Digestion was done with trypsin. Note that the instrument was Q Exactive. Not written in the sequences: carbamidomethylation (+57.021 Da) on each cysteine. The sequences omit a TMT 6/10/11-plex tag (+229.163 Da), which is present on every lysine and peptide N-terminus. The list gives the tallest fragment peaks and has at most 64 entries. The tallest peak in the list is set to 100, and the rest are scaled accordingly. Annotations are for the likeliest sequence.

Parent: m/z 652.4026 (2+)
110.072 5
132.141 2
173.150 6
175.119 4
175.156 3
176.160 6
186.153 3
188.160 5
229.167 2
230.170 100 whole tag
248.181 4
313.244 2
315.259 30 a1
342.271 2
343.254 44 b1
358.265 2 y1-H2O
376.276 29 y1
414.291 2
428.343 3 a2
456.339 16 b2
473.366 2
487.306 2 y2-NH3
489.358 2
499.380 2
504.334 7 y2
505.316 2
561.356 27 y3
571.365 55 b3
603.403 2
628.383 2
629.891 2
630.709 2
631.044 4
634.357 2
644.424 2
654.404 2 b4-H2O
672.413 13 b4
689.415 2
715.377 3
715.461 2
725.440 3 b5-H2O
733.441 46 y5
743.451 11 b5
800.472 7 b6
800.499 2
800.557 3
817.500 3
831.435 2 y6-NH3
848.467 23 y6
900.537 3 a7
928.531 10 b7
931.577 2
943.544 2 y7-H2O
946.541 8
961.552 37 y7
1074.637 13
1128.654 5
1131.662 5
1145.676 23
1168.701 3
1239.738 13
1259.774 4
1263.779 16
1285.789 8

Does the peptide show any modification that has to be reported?
Negative.

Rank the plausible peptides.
{"ILDTAGQK": "99%"}

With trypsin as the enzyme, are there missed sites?
It has none.

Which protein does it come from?
6-phosphogluconate dehydrogenase, decarboxylating (gnd, Q931R3), residues 252 to 259.

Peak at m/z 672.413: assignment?
For m/z 672.413, the assignment is b4: the first 4 residues (ILDT), charge 1+.

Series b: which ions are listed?
b1, b2, b3, b4, b5, b6 and b7.